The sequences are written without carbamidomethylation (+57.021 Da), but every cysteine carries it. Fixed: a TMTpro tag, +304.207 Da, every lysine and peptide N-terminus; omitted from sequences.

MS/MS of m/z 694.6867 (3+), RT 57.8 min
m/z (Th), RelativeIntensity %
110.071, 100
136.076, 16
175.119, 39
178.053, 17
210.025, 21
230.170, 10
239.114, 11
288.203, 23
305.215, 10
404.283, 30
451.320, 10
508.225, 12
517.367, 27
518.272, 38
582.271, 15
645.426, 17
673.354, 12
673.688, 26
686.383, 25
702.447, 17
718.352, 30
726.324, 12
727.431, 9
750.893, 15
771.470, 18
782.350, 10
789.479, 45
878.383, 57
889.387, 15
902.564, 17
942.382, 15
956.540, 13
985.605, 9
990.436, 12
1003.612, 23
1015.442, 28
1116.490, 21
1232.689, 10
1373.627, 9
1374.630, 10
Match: VLQGSITHCAEPYM(ox)R [high, 99%]
PTMs: oxidation on M14
Chemical formula: C83[13C]7H145N23[15N]2O27S2
Monoisotopic mass: 2081.0359 Da
Mass error: +1.2 ppm
Intensity explained: 78%
Backbone bonds with an ion: 11 of 14
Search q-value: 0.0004
Protein: Dedicator of cytokinesis protein 9 (Dock9, Q8BIK4)
Protein positions: 491-505
Organism: Mus musculus
Labelled peaks:
110.071: immonium H
878.383: y7-CH4SO
789.479: b5
175.119: y1
518.272: y4-CH4SO
718.352: y6-CH4SO
404.283: b1
1015.442: y8-CH4SO
517.367: b2
673.688: precursor-CH4SO³⁺ M+1
1003.612: b7
1116.490: y9-CH4SO
771.470: b5-H2O
645.426: b3
702.447: b4
902.564: b6
136.076: immonium Y
942.382: y7
750.893: b11²⁺
582.271: y4
673.354: precursor-CH4SO³⁺
239.114: internal TH
782.350: y6
1374.630: y12-CH4SO M+1
305.215: cleaved tag
985.605: b7-H2O
1373.627: y12-CH4SO

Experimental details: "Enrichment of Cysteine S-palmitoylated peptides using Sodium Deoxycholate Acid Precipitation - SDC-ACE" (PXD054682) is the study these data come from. The study's record names Acyrthosiphon pisum and Mus musculus. Sample conditions: material: tissue membrane protein fraction (pooled TMT mix of six tissues); tmt channels: kidney, heart, brain, liver, brown adipose tissue, white adipose tissue (2 replicates each), tissue mixture; extract: SDC-ACE enriched de-palmitoylated peptides; method: TMTpro labelling, high pH RP fractionation, Orbitrap Exploris 480, HCD; fraction: high pH fraction 04. The proteins had been digested by trypsin. Fragmentation method: HCD.